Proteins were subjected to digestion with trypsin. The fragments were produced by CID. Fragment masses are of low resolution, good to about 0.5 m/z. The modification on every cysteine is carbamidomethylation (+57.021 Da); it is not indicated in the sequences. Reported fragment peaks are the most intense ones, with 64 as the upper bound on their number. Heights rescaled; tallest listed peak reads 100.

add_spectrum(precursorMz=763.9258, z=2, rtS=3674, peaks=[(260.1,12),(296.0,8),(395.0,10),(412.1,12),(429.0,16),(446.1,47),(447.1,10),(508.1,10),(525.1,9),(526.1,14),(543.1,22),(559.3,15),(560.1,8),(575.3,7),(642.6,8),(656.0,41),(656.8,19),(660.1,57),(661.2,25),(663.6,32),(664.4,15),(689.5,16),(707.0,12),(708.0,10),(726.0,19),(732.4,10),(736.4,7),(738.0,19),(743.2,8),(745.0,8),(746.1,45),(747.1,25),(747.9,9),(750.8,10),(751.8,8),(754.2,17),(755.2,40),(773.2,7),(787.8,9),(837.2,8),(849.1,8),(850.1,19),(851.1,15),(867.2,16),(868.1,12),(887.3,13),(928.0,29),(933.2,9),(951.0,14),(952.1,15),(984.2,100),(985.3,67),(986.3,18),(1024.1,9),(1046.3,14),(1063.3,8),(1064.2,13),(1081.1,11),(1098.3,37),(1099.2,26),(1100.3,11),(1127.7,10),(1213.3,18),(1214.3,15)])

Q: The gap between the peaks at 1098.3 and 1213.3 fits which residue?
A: Gap: 115.0 | Match: aspartate (D) | Residue mass: 115.0

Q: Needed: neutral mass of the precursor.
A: (m/z − 1.00728) × 2 = 1525.837 Da.

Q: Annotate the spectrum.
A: 984.2 [y9] | 985.3 [y9 M+1] | 660.1 [y6] | 446.1 [y4] | 1098.3 [y10] | 663.6 [y12 2+] | 1099.2 [y10 M+1] | 661.2 [y6 M+1] | 543.1 [b5] | 1213.3 [y11] | 754.2 [b7] | 429.0 [b4] | 867.2 [b8] | 559.3 [y5] | 1214.3 [y11 M+1] | 526.1 [b5-NH3] | 887.3 [y8] | 260.1 [y2] | 447.1 [y4 M+1] | 525.1 [b5-H2O] | 296.0 [b3-H2O] | 1063.3 [b10-H2O] | 849.1 [b8-H2O] | 773.2 [y7]

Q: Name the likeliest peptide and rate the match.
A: LSIDNPNITIGELK
Probability: 0.99
Could also be: none

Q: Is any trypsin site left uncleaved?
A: No missed sites.

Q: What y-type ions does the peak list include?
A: y2, y4, y5, y6, y7, y8, y9, y10, y11 and y12.